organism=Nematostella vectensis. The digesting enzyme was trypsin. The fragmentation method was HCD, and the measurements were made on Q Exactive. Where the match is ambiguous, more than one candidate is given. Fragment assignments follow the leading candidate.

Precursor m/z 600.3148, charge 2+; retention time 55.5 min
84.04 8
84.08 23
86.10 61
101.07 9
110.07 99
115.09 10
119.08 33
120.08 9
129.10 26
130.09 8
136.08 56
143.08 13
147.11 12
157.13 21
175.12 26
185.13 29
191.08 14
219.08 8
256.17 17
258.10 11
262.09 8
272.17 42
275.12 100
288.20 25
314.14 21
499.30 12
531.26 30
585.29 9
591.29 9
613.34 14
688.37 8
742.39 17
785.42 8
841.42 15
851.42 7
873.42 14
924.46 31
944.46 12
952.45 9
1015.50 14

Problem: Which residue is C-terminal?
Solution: Arginine, written R.

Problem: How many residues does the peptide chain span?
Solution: Peptide length = 11 residues.

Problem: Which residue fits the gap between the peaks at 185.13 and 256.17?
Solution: The residue matching the gap of 71.04 is alanine (A), residue mass 71.04.

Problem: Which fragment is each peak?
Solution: 175.12 -> y1, 288.20 -> y2, 499.30 -> y4, 613.34 -> y5, 742.39 -> y6, 873.42 -> y7, 944.46 -> y8, 1015.50 -> y9, 185.13 -> b2, 256.17 -> b3, 157.13 -> a2, 84.04 -> immonium E-H2O, 86.10 -> immonium L/I

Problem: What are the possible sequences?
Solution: IAAAMENPNLR (99%)

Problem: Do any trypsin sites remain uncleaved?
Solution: No missed cleavages.